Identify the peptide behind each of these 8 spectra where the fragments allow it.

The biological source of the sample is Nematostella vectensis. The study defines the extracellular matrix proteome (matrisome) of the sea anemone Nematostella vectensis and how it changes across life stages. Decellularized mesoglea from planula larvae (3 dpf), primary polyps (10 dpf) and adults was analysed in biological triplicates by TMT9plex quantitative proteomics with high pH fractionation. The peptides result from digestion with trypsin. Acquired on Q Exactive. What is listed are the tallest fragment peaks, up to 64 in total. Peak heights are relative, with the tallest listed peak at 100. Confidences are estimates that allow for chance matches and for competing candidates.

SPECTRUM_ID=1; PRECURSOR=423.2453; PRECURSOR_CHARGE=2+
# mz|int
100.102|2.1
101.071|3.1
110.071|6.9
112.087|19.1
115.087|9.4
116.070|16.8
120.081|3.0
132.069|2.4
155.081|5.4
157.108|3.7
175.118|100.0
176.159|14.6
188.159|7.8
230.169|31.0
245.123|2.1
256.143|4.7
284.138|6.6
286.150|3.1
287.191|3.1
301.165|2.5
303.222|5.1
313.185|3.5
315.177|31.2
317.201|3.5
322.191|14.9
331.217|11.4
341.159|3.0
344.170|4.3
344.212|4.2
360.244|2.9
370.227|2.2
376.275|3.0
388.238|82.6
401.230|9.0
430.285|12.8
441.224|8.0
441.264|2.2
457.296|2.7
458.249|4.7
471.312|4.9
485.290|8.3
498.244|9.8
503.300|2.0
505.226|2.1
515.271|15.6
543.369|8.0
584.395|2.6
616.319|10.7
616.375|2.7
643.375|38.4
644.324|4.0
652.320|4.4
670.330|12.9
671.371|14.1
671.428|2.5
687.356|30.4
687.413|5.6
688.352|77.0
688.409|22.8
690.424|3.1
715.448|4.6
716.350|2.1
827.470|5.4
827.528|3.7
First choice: [+229.1629]-GGGGGRR [50%] or anything else [50%]
Explained peaks: {"y1": 175.12, "y2": 331.22, "y3": 388.24, "b1": 287.19, "b2": 344.21, "b3": 401.23, "b4": 458.25, "b5": 515.27, "b6": 671.37, "y1-H2O": 157.11, "y3-H2O": 370.23, "a6": 643.38, "immonium R-NH3": 112.09, "intact tag": 230.17}

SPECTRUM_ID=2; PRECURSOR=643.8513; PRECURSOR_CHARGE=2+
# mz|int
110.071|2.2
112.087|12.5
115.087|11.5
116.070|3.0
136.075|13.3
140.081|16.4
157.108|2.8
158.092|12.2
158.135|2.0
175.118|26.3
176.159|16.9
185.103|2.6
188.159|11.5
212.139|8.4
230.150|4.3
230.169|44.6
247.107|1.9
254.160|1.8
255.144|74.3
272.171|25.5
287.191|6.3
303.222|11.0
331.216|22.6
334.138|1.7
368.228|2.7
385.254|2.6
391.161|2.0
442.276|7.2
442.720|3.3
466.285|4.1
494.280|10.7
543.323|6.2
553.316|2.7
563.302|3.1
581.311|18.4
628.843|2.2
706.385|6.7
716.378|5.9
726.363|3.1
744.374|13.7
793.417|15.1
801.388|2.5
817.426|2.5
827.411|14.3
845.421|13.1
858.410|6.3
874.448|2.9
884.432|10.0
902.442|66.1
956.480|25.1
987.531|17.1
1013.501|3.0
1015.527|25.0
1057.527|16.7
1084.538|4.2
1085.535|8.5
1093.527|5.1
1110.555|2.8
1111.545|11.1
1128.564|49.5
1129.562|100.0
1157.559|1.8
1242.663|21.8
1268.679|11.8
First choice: none found

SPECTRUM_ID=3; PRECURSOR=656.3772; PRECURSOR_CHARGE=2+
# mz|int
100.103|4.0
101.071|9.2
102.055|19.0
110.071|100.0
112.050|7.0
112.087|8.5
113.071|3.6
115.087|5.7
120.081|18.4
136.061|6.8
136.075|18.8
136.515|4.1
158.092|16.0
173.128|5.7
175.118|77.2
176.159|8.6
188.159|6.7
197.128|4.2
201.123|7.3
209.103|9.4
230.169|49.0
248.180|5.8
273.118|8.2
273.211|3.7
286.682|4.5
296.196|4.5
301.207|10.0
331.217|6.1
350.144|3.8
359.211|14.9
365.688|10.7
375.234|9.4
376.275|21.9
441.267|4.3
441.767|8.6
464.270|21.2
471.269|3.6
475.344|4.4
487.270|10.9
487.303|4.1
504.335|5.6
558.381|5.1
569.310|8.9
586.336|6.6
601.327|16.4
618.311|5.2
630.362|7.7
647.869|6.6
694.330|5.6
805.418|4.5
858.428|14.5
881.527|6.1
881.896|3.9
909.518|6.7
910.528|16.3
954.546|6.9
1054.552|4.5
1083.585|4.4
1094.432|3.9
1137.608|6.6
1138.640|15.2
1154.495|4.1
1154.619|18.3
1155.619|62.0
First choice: unassigned

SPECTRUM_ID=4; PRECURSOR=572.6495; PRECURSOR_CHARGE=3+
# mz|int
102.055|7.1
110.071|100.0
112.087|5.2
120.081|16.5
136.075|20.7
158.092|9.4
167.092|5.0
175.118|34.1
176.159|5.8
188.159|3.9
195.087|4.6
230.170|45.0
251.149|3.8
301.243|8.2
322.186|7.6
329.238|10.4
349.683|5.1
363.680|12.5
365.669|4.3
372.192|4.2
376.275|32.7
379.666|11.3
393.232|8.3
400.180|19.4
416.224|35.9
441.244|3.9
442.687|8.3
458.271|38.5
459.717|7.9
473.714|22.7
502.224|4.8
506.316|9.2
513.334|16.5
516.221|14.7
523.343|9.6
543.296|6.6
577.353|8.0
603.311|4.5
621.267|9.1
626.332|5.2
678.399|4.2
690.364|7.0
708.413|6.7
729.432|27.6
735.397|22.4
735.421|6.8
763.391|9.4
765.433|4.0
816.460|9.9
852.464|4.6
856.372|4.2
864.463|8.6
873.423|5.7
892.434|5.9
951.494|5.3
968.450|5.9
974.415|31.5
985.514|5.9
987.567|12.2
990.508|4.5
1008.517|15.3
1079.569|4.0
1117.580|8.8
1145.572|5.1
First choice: [+229.1629]-YLATGESGHLPSVR [99%]
Explained peaks: {"y1": 175.12, "y4": 458.27, "y6": 708.41, "y7": 765.43, "y8": 852.46, "b1": 393.23, "b2": 506.32, "b3": 577.35, "b4": 678.40, "b5": 735.42, "b6": 864.46, "b7": 951.49, "b8": 1008.52, "b9": 1145.57, "y1-NH3": 158.09, "y4-NH3": 441.24, "b8-H2O": 990.51, "a9": 1117.58, "immonium E": 102.06, "immonium H": 110.07, "immonium R-NH3": 112.09, "immonium Y": 136.08, "intact tag": 230.17}

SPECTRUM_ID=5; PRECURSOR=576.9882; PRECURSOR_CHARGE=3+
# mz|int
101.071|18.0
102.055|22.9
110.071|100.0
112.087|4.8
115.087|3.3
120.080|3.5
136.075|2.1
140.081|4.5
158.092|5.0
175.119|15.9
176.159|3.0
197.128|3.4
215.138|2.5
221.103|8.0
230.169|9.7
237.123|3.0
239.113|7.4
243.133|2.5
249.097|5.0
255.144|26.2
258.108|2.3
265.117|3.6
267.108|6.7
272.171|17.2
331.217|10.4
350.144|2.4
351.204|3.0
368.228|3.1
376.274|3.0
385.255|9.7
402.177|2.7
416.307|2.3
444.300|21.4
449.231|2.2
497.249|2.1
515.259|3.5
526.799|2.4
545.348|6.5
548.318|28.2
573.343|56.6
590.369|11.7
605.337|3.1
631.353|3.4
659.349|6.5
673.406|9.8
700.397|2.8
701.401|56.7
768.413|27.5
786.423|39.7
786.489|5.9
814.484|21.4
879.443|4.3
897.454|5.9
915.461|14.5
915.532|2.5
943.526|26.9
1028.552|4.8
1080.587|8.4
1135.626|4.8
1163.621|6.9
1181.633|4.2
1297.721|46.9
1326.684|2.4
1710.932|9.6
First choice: no confident match

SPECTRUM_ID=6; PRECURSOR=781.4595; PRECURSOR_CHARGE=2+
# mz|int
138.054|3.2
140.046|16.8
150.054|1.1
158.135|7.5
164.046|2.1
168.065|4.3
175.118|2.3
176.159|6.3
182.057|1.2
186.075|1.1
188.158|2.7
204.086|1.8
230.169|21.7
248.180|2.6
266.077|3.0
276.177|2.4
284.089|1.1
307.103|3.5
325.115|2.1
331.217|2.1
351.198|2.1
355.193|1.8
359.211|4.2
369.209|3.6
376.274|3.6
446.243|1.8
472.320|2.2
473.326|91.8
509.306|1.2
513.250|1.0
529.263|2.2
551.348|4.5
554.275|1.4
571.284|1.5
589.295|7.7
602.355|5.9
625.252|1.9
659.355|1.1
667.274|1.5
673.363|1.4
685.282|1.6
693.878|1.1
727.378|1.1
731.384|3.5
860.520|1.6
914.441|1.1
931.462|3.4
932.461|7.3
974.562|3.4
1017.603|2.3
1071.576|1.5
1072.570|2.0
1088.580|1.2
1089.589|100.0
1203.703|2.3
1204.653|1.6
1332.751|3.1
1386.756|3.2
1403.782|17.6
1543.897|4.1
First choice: [+229.1629]-ESGK[+229.1629]NDPK[+229.1629] [80%] or anything else [20%]
Explained peaks: {"y1": 376.27, "y2": 473.33, "y7": 1203.70, "y7^2": 602.36, "b1": 359.21, "b2": 446.24, "b4": 860.52, "b5": 974.56, "b6": 1089.59, "b6-H2O": 1071.58, "b6-NH3": 1072.57, "a1": 331.22, "intact tag": 230.17}

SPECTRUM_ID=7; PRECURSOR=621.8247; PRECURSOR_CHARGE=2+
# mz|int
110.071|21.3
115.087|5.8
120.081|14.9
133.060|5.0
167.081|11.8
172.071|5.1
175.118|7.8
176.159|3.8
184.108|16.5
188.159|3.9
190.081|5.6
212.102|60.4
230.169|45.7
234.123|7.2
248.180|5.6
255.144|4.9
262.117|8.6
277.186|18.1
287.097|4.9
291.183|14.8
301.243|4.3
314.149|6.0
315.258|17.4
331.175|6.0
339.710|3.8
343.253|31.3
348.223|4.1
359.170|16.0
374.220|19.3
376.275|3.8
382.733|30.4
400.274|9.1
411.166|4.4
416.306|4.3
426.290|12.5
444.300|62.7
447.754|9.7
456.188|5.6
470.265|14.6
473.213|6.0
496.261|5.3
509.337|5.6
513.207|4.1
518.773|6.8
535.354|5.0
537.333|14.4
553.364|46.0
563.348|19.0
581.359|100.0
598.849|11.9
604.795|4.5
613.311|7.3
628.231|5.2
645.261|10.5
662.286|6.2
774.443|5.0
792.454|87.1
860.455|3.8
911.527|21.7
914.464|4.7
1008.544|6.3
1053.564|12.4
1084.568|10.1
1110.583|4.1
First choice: no confident match

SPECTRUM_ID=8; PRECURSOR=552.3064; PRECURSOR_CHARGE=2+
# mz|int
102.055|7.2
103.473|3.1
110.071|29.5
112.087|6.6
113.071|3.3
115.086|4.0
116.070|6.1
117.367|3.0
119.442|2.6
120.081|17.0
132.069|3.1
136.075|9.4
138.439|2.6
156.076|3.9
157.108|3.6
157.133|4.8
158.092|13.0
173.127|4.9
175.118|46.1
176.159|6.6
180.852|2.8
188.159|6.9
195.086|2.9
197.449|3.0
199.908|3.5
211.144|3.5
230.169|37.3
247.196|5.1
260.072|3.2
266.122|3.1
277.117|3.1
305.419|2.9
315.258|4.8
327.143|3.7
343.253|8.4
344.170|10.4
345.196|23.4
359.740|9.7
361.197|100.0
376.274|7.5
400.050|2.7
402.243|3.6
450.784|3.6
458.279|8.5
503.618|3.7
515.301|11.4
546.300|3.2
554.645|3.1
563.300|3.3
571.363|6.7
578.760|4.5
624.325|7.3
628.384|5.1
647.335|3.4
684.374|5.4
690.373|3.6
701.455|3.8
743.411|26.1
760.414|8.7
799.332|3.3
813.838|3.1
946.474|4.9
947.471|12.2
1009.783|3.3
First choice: [+229.1629]-DLGLDWR [75%] or anything else [25%]
Explained peaks: {"y1": 175.12, "y2": 361.20, "b1": 345.20, "b2": 458.28, "b3": 515.30, "b4": 628.38, "b5": 743.41, "y1-H2O": 157.11, "y1-NH3": 158.09, "y2-NH3": 344.17, "immonium R-NH3": 112.09, "intact tag": 230.17}